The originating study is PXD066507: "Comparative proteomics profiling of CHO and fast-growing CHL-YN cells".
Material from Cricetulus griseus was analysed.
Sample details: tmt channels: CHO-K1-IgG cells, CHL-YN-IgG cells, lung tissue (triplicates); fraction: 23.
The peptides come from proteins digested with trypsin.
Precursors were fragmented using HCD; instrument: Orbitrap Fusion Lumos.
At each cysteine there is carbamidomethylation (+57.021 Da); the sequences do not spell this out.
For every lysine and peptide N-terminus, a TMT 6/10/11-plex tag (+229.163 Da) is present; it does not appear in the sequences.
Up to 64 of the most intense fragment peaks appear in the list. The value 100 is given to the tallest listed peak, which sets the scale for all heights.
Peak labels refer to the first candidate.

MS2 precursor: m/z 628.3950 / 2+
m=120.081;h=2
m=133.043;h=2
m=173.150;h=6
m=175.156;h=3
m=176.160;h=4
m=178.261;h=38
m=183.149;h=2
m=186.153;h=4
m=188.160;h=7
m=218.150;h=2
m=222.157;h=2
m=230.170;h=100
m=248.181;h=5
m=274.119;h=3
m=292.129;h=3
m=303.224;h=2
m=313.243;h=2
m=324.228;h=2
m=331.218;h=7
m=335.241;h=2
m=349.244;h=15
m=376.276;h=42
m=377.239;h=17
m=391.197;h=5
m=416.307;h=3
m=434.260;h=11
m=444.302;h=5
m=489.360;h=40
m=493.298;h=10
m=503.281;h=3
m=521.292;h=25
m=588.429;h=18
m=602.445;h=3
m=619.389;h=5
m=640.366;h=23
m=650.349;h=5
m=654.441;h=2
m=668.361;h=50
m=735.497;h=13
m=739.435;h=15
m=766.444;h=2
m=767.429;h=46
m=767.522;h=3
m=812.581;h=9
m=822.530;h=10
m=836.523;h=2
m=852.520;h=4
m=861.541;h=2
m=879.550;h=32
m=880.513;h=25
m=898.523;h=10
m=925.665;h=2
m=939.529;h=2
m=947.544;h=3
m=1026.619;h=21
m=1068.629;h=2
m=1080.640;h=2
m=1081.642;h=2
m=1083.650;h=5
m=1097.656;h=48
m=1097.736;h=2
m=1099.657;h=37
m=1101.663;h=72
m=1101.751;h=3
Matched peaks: y(1) 376.276, y(2) 489.360, y(3) 588.429, y(4) 735.497, y(5) 822.530, y(6) 879.550, b(1) 377.239, b(2) 434.260, b(3) 521.292, b(4) 668.361, b(5) 767.429, b(6) 880.513, y(6)-H2O 861.541, b(3)-H2O 503.281, b(4)-H2O 650.349, a(1) 349.244, a(3) 493.298, a(4) 640.366, a(5) 739.435, a(6) 852.520, precursor-H2O 2+ 619.389, GSF-H2O internal 274.119, GSF internal 292.129, GSFV internal 391.197, Imm-F 120.081, whole tag 230.170
Sequences that fit: {"FGSFVLK": "secure"}
Monoisotopic mass: 1254.7742 Da
Bond coverage: 6 of 6
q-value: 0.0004
Measured neutral mass: 1254.775 Da
Residues the ladder does not order: none